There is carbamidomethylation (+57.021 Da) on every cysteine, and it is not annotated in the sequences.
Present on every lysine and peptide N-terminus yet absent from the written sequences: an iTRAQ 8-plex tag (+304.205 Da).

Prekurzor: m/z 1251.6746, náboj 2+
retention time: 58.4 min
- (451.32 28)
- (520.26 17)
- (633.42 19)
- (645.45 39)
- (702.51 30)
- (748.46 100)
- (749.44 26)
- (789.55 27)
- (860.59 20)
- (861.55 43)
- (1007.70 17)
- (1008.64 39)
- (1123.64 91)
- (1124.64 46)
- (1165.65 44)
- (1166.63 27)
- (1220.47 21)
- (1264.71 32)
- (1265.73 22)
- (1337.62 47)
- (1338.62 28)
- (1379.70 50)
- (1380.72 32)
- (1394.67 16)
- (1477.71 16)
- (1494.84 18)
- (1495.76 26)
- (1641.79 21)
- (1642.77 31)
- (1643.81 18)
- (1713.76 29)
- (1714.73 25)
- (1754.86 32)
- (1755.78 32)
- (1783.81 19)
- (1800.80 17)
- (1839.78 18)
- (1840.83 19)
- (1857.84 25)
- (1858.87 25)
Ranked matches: {"SQLDLFDDVGTFASGPPK": 0.99}
Molecular formula: C99[13C]14H176N26[15N]2O35
Share of listed intensity explained: 97%
Backbone bonds with an ion: 15 of 17
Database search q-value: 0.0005
Order not fixed by the main ion series: S1-Q2
Ions assigned:
- (451.32 28) (y1)
- (520.26 17) (b2)
- (633.42 19) (b3)
- (645.45 39) (y3)
- (702.51 30) (y4)
- (748.46 100) (b4)
- (749.44 26) (b4 isotope)
- (789.55 27) (y5)
- (860.59 20) (y6)
- (861.55 43) (b5)
- (1007.70 17) (y7)
- (1008.64 39) (b6)
- (1123.64 91) (b7)
- (1124.64 46) (b7 isotope)
- (1165.65 44) (y9)
- (1166.63 27) (y9 isotope)
- (1220.47 21) (b8-H2O)
- (1264.71 32) (y10)
- (1265.73 22) (y10 isotope)
- (1337.62 47) (b9)
- (1338.62 28) (b9 isotope)
- (1379.70 50) (y11)
- (1380.72 32) (y11 isotope)
- (1394.67 16) (b10)
- (1477.71 16) (b11-H2O or y12-NH3)
- (1494.84 18) (y12)
- (1495.76 26) (b11)
- (1641.79 21) (y13)
- (1642.77 31) (b12)
- (1643.81 18) (b12 isotope)
- (1713.76 29) (b13)
- (1714.73 25) (b13 isotope)
- (1754.86 32) (y14)
- (1755.78 32) (y14 isotope)
- (1783.81 19) (b14-NH3)
- (1800.80 17) (b14)
- (1839.78 18) (?)
- (1840.83 19) (?)
- (1857.84 25) (b15)
- (1858.87 25) (b15 isotope)

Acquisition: Sample species: Rattus rattus. The sample: material: INS-1E insulinoma cells; strain: INS-1E. Proteolysis: trypsin. Fragment spectra were generated by CID and measured on LTQ Orbitrap Velos. Fragment masses are of low resolution, good to about 0.5 m/z.